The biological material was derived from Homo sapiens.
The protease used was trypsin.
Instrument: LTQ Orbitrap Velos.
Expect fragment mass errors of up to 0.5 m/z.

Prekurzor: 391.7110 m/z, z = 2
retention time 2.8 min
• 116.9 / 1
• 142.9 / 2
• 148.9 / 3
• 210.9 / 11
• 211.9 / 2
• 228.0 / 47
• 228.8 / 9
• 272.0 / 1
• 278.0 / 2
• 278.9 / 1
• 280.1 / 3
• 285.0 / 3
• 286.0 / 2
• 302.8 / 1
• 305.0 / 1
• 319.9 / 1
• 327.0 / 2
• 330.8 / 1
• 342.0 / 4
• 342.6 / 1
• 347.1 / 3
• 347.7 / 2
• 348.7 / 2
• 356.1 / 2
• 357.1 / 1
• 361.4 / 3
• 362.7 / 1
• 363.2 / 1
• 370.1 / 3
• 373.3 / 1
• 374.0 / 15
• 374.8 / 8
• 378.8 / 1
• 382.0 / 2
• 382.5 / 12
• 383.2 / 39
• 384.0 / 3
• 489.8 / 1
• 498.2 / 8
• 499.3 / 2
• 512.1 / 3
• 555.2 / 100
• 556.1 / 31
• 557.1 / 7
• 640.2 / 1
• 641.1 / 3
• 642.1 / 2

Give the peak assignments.
y5 555.2, b2 228.0, y5+i 556.1, precursor-H2O²⁺ 382.5, b2-NH3 210.9, y4 498.2, b3 285.0, y4+i 499.3

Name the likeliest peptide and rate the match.
VQGPPER [85%]

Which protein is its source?
Immunoglobulin heavy constant alpha 1 (IGHA1, P01876), residues 171 to 177 (shared; other genes: 1).

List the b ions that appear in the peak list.
b2 and b3.

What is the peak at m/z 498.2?
Peak m/z 498.2 -> y4: the last 4 residues (PPER), charge 1+.

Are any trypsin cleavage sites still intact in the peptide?
Zero missed sites.